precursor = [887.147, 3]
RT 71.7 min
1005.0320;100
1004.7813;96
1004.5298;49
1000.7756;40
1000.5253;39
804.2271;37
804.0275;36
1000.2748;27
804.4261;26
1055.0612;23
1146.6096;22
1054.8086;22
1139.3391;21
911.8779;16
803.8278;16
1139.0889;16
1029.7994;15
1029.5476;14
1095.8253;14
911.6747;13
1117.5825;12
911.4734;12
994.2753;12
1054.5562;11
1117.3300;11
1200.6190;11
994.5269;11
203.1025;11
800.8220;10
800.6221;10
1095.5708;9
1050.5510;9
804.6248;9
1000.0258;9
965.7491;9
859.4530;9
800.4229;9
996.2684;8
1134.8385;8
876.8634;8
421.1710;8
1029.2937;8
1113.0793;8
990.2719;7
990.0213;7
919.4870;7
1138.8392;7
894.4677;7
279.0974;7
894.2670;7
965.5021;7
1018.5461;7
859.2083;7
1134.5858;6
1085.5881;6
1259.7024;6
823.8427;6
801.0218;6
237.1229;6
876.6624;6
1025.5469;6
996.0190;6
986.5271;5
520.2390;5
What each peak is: 203.1025 a2, 919.4870 y8, 986.5271 b10, 1000.5253 y9-18, 1018.5461 y9, 1085.5881 b11, 1146.6096 y11, 1200.6190 b12, 1259.7024 y12
Assignment: ETVATRVTGAVDVTLGAVQNSVDKTK (good)
Mods: none
Formula: C112H195N33O41
Bond coverage: 7 of 25
Protein: Perilipin-3 (Plin3, Q9DBG5)
Species: Mus musculus
Observed mass: 2658.419 Da

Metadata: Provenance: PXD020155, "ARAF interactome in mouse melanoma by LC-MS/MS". Biological source: Mus musculus. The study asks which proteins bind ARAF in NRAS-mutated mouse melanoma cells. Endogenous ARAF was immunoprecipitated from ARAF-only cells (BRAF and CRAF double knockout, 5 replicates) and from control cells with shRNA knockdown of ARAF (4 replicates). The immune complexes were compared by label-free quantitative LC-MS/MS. Sample conditions: strain: NRAS-mutated mouse melanoma cells; material: cultured melanoma cells; medium: HAM F-12 with 10% fetal bovine serum; extract: anti-ARAF immunoprecipitation, on-bead tryptic digest. The digesting enzyme was trypsin. The measurements used Q Exactive HF-X as the mass spectrometer and HCD for fragmentation.